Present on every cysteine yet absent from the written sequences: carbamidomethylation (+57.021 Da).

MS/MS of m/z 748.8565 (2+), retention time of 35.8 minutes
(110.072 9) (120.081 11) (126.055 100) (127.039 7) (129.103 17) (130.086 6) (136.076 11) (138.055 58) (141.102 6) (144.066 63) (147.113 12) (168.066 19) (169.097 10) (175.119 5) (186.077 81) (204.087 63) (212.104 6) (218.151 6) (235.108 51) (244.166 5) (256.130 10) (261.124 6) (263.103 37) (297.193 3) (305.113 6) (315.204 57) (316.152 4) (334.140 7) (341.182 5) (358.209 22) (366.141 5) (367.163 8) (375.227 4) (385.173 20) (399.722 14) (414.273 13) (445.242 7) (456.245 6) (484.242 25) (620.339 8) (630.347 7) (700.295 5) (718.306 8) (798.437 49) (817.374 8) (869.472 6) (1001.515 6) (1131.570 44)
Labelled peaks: 147.113 -> y1 +K; 218.151 -> y2 +A; 315.204 -> y3 +P; 414.273 -> y4 +V; 630.347 -> y6 +SE; 798.437 -> y8 +PA; 399.722 -> y8++; 869.472 -> y9 +A; 263.103 -> b2 +DF; 334.140 -> b3 +A; 718.306 -> b7; 817.374 -> b8 +V; 129.103 -> y1-H2O; 130.086 -> y1-NH3; 297.193 -> y3-H2O; 700.295 -> b7-H2O; 235.108 -> a2; 138.055 -> HexNAc fragment; 144.066 -> HexNAc fragment; 168.066 -> HexNAc-2H2O; 186.077 -> HexNAc-H2O; 204.087 -> HexNAc; 366.141 -> HexHexNAc; 1131.570 -> Y0; 141.102 -> AP-CO internal; 169.097 -> AP internal; 256.130 -> PAS internal; 316.152 -> SEV internal; 385.173 -> PASE internal; 484.242 -> PASEV internal; 120.081 -> immonium F
Match: DFAPAS(O-HexNAc1Hex1)EVPAK
Conf.: 90%
Mods: O-linked sugar of composition HexNAc1Hex1 on S6 | Mass error: +3.6 ppm | Backbone bonds with an ion: 7 of 10 | Observed mass: 1495.698 Da | Order not shown by the fragments: D1-F2, P4-A5, S6-E7

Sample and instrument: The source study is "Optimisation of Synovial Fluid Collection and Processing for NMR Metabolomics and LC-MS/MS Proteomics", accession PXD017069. The sample was taken from Equus caballus. The sample: material: synovial fluid; digestion: Lys-C then trypsin. Proteins were subjected to digestion with trypsin. Analysis was carried out on Q Exactive.